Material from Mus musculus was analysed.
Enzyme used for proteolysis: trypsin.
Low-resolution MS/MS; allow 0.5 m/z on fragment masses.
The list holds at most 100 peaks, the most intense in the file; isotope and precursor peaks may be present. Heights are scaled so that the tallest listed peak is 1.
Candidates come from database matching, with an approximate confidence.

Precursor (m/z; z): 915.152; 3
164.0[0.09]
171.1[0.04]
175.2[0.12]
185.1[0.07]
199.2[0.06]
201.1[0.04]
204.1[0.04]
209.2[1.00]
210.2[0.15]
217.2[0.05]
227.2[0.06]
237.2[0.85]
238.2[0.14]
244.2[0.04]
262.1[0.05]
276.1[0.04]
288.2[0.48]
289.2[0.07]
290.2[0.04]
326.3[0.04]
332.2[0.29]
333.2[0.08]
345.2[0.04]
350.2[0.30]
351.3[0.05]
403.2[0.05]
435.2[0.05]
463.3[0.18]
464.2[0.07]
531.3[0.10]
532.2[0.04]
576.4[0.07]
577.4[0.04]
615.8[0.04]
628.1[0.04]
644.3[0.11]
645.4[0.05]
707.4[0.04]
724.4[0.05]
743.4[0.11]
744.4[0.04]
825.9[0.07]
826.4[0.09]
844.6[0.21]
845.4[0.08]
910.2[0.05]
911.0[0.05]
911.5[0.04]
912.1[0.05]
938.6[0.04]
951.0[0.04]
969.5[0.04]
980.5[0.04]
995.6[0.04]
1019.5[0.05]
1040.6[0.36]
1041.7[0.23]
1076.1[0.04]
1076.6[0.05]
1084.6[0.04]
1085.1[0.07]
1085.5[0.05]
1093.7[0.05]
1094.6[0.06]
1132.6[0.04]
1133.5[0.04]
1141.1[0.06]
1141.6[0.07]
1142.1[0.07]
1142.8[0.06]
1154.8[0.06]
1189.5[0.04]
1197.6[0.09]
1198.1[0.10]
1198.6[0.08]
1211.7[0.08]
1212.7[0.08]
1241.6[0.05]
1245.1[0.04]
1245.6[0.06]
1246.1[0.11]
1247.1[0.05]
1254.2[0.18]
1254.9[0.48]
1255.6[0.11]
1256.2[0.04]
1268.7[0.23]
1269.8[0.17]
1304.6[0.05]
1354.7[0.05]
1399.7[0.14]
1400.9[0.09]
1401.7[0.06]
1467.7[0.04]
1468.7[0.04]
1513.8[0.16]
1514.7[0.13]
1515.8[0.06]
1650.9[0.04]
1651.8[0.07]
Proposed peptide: HVIIIMTDGLHNMGGNPVTVIQDIR (almost certain)
Modified residues: none; Molecular formula: C119H199N35O35S2; Theoretical neutral mass: 2742.4309 Da; Matched intensity: 63%; Measured neutral mass: 2742.434 Da
Marked peaks:
y1	175.2
y2	288.2
y3	403.2
y4	531.3
y5	644.3
y6	743.4
y7	844.6
y9	1040.6
y10	1154.8
y11	1211.7
y12	1268.7
y13	1399.7
y14	1513.8
y15	1650.9
y15^2+	825.9
y17^2+	911.0
y20^2+	1084.6
y21^2+	1141.1
y22^2+	1197.6
y23^2+	1254.2
b2	237.2
b3	350.2
b4	463.3
b5	576.4
b6	707.4
b9	980.5
b10	1093.7
b11^2+	615.8
b3-18	332.2
b11-18	1212.7
a2	209.2
b3 iso1	351.3
b4 iso1	464.2
y4 iso1	532.2
y5 iso1	645.4
y6 iso1	744.4
y7 iso1	845.4
y9 iso1	1041.7
y12 iso1	1269.8
y13 iso1	1400.9
y14 iso1	1514.7